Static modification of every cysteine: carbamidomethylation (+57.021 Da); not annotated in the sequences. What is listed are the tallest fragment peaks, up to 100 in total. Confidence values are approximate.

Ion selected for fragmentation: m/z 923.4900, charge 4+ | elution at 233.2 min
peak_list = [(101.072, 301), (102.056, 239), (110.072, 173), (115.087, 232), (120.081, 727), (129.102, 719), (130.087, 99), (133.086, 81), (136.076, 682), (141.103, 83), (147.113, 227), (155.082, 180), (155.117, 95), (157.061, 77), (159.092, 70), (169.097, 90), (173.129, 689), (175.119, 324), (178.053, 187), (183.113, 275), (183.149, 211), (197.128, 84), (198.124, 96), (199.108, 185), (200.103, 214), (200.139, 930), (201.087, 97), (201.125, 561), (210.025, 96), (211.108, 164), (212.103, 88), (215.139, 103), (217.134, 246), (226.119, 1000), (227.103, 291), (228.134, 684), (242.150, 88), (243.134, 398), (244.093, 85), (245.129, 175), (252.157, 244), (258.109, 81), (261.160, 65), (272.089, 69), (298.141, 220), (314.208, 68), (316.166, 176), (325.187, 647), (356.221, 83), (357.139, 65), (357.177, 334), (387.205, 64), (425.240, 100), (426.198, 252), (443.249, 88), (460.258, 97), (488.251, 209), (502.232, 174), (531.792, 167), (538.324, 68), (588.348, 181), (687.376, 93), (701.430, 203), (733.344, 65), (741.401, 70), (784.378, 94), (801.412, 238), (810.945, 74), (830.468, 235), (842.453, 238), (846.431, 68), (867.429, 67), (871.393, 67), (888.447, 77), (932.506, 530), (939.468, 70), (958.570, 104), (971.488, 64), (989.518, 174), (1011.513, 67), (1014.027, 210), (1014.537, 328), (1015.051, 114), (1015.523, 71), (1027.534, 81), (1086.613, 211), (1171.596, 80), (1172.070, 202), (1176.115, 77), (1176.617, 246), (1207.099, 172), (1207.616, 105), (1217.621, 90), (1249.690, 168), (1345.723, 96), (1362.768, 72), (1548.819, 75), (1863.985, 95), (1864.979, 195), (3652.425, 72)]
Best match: TVLELMNPEAQLPQVYPFAADLYQKELATLQR via the M+1 peak
Estimated probability: 90%
Competing matches: -
Modified residues: none
Elemental formula: C168H265N41O50S
Backbone bonds with an ion: 17 of 31
Source protein: Ras GTPase-activating-like protein IQGAP1 (IQGAP1, P46940)
Residues: 407-438
Taxon: Homo sapiens
Measured neutral mass: 3689.931 Da (M+1 peak)
Annotation:
ion	m/z
imm(Q)	101.07
imm(E)	102.06
imm(F)	120.08
imm(Y)	136.08
a2	173.13
y1	175.12
b2-H2O	183.11
b2	201.13
internal AAD	258.11
internal PEA	298.14
b3	314.21
internal PFA	316.17
internal PQV	325.19
b4-H2O	425.24
internal PEAQ	426.20
b4	443.25
internal PQVY	488.25
internal PFAAD	502.23
b5-H2O	538.32
y5	588.35
b6	687.38
y6	701.43
b7-NH3	784.38
b7	801.41
y7	830.47
y16++	932.51
y8	958.57
y17++	1014.03
y17++ isotope	1014.54
y9	1086.61
y20++	1176.12
y20++ isotope	1176.62
y10	1249.69
y11-NH3	1345.72
y11	1362.77
y13	1548.82
y16	1863.99
y16 isotope	1864.98

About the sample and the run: Taxon: Homo sapiens. Sample conditions: material: peripheral blood mononuclear cells; treatment: inflammatory stimulation plus dexamethasone; extract: cytoplasmic proteins. The protease used was trypsin. Precursor fragmentation: HCD.